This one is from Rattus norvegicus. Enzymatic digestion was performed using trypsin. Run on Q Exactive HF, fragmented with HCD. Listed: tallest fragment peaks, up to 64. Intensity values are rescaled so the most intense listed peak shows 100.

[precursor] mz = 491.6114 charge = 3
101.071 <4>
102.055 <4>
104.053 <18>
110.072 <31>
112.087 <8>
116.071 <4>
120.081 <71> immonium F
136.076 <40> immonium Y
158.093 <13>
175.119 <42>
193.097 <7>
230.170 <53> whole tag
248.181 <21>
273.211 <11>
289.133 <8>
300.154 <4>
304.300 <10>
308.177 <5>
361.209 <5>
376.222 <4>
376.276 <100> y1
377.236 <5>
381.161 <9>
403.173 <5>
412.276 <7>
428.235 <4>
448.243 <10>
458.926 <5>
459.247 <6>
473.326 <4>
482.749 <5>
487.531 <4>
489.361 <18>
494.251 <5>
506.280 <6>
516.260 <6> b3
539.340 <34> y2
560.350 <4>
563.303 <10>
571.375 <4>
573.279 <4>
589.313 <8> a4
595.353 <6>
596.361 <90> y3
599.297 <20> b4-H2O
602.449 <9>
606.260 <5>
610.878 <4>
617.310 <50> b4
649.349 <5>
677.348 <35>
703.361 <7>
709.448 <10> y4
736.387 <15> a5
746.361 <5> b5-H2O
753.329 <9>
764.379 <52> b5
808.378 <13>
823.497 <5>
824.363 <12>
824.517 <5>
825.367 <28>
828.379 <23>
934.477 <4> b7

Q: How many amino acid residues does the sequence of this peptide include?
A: 9 amino acid residues.

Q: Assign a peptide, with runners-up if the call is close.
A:
- (tmt)-NDGTFIGYK(tmt) [confident, 99%]

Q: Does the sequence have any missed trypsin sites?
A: It has none.

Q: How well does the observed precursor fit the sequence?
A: m/z (calc) = 491.6098; error = +3.2 ppm.